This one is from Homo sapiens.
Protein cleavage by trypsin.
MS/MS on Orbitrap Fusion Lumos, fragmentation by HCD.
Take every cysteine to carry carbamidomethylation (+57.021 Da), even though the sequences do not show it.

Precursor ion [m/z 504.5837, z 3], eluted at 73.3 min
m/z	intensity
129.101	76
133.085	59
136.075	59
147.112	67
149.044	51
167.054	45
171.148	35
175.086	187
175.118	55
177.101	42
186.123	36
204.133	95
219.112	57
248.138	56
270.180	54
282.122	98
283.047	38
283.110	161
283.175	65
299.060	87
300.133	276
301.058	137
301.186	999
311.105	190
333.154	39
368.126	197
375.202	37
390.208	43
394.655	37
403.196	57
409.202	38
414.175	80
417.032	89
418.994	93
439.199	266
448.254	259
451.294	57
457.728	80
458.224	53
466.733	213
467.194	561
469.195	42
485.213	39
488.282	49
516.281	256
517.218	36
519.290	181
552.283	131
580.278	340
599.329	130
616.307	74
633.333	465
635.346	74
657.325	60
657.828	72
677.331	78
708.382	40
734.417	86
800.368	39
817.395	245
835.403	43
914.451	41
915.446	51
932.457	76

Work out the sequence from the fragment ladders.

In neutral form, the 3+ precursor at m/z 504.5837 has a mass of 1510.729 Da.

Take water plus a proton (19.018) as the start and read the y series from the C-terminus:
y1 147.112: +128.094 = K
y2 204.133: +57.021 = G
y3 301.186: +97.053 = P
y4 448.254: +147.068 = F
y5 519.290: +71.036 = A
y6 633.333: +114.043 = N
y? 835.403: +202.070 = tentatively A + M, or D + S, order unknown
y? 932.457: +97.054 = P
From the last y ion up to MH+: 579.28 = an open gap

The b ions, taken from the N-terminus, build up from a proton (1.007):
b2 311.105: +310.098 = tentatively M(+15.99) + Y, order unknown
b3 368.126: +57.021 = G
b4 467.194: +99.068 = V
b5 580.278: +113.084 = L/I
b6 677.331: +97.053 = P

The steps fix {310.098}GVLP{202.070}NAFPGK, where a mass stands for residues that they leave open. Mass does not tell L from I, so L stands for either.

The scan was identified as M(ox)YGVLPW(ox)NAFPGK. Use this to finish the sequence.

310.098 Da is M(ox)Y, whose residues add up to 310.099.
202.070 Da is W(ox), whose residues add up to 202.074.
Total: 1510.728 Da calculated, 1510.729 Da from the precursor.

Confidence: very likely, 90%
Annotated peaks: y1-H2O 129.101, imm Y 136.075, y1 147.112, y2-H2O 186.123, y2 204.133, int. AF 219.112, int. GVL 270.180, a2 283.110, y3-H2O 283.175, int. PW(ox) 300.133, y3 301.186, b2 311.105, int. NAF 333.154, b3 368.126, b4-CH4SO 403.196, int. PW(ox)N 414.175, a4 439.199, y4 448.254, y8-NH3++ 458.224, y8++ 466.733, b4 467.194, int. PW(ox)NA 485.213, b5-CH4SO 516.281, y5 519.290, a5 552.283, b5 580.278, y6-NH3 616.307, y6 633.333, b6 677.331, y7 835.403, y8 932.457